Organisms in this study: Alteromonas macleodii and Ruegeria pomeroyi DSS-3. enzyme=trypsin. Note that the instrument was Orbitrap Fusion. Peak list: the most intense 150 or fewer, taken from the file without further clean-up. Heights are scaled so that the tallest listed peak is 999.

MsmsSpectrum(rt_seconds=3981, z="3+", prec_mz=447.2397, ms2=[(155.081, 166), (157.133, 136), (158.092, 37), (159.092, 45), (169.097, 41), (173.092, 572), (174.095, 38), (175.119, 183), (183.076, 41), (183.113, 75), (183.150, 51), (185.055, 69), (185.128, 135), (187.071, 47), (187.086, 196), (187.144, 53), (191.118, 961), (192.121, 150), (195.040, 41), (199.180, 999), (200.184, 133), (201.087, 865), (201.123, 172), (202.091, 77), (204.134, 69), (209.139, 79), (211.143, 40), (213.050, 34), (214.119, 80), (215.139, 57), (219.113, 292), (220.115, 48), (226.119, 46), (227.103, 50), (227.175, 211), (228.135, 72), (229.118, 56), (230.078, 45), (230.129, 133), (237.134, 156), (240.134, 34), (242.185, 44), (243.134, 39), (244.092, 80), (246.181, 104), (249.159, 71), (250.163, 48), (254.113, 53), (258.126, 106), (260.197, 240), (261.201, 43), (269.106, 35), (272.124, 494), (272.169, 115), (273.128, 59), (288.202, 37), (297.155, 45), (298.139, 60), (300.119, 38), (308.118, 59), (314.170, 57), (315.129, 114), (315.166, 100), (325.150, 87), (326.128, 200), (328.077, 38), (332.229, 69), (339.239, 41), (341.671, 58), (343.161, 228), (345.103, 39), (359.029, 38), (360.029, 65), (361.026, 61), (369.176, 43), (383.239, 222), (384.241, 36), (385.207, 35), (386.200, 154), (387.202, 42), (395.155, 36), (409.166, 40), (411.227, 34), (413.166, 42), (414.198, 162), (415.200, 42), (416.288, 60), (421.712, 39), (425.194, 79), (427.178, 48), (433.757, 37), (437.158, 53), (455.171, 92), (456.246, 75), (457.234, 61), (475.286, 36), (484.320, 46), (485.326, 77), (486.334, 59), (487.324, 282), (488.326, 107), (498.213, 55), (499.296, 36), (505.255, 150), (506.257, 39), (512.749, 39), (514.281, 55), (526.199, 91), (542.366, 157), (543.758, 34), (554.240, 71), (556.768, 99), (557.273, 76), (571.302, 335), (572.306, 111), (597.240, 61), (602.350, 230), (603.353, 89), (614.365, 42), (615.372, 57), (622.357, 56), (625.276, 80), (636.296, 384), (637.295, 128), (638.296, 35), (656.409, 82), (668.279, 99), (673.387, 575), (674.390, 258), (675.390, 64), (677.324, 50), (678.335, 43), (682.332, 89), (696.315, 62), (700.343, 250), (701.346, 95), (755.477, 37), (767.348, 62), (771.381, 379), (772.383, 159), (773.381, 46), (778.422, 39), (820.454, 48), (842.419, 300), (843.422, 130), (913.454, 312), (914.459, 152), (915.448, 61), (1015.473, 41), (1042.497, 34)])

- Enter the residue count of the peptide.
  A total of 13 residues.

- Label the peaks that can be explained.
  199.180 is a(2) | 200.184 is a(2)+i | 214.119 is int. AAA | 227.175 is b(2) | 246.181 is y(2) | 254.113 is int. AEA-H2O | 272.124 is int. AEA | 273.128 is int. AEA+i | 314.170 is int. IAE | 326.128 is int. GMH | 341.671 is y(6)-H2O^2 | 343.161 is int. AEAA | 383.239 is y(3) | 384.241 is y(3)+i | 385.207 is int. IAEA | 421.712 is y(8)^2 | 425.194 is int. GMHV | 455.171 is int. EGMH | 457.234 is y(9)^2 | 512.749 is y(10)-H2O^2 | 514.281 is y(4) | 571.302 is y(5) | 572.306 is y(5)+i | 622.357 is b(7)-H2O | 682.332 is y(6)-H2O | 700.343 is y(6) | 701.346 is y(6)+i | 771.381 is y(7) | 772.383 is y(7)+i | 773.381 is y(7)+2i | 842.419 is y(8) | 843.422 is y(8)+i | 913.454 is y(9) | 914.459 is y(9)+i | 1042.497 is y(10)

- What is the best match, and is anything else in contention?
  LIAEAAAEGMHVK
Assignment confidence: 99%

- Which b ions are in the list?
  b2.

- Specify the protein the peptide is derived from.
  Glutamine synthetase III (glnT, Q5LT41, Ruegeria pomeroyi), residues 107 to 119.